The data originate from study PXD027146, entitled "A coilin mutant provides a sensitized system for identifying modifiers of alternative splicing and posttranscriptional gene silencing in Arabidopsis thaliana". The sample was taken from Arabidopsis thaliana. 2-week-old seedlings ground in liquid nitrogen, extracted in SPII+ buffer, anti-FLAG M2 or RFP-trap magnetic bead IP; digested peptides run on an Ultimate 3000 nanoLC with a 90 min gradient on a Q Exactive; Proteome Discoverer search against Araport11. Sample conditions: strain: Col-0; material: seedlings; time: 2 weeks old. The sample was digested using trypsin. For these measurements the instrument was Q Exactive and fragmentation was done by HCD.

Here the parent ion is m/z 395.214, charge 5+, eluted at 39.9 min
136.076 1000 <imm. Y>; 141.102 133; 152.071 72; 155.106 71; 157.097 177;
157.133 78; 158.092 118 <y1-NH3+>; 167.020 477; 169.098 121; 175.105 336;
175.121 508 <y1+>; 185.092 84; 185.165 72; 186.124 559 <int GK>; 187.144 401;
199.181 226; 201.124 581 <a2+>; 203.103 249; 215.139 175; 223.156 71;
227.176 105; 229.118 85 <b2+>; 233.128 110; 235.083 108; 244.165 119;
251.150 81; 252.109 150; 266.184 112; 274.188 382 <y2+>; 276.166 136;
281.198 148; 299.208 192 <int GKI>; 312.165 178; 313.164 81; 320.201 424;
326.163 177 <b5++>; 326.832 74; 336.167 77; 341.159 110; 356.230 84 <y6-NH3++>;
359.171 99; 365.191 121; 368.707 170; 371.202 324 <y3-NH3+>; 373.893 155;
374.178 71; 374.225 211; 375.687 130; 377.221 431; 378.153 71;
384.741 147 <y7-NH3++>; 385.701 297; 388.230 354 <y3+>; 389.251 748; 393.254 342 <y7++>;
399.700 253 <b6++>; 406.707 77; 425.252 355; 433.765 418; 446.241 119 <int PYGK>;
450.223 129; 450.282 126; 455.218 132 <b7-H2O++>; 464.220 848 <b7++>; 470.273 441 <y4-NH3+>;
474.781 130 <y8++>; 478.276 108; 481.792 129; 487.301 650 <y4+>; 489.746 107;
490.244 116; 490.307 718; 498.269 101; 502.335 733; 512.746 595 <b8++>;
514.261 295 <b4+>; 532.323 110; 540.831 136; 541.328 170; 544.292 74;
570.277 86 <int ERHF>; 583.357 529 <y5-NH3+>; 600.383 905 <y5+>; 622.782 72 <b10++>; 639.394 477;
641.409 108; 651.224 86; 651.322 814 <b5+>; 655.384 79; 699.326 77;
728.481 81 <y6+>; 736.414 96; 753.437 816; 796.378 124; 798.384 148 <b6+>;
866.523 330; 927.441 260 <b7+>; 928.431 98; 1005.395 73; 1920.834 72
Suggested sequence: DLERHFEPYGKIVNVR
Assignment confidence: near certain, 99%
Theoretical neutral mass: 1971.0326 Da
Explained intensity: 46%
Backbone bonds with an ion: 13 of 15
Observed mass: 1971.034 Da
Stretches of unproven order: D1-L2, E3-R4
Likely co-fragmented peptide: TTLLNHILTR, charge 3, m/z 394.57; its peaks: 203.10 [b2+] | 276.17 [y2+] | 389.25 [y3+] | 502.34 [y4+] | 639.39 [y5+] | 753.44 [y6+] | 866.52 [y7+]